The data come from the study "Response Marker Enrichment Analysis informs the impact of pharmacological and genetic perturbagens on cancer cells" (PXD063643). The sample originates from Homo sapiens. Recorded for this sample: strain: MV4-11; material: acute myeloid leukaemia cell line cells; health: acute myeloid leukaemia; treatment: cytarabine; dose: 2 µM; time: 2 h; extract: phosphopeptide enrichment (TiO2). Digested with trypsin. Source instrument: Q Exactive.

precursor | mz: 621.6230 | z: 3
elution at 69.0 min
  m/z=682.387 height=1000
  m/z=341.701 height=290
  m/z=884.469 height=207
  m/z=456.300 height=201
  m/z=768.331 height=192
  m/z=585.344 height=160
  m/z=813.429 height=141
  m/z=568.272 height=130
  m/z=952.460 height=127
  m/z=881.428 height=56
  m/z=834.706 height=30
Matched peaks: 456.300 [y(4)], 585.344 [y(5)], 682.387 [y(6)], 341.701 [y(6)++], 813.429 [y(7)], 884.469 [y(8)], 768.331 [b(7)-H3PO4], 881.428 [b(8)-H3PO4], 952.460 [b(9)-H3PO4], 568.272 [int. PNLQD]
Best hit: S[Phospho]MPNLQDIAMPELAPR
Estimated confidence: probable
Also possible: -
Mods: phosphorylation on S1
Molecular formula: C76H128N21O27PS2
Error: +0.2 ppm
Matched intensity: 99%
Bonds covered: 5 of 15
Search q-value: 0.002
Observed mass: 1861.847 Da
Peptide ends: one end was not made by the enzyme
Order not fixed by the main ion series: S1-I8, L13-R16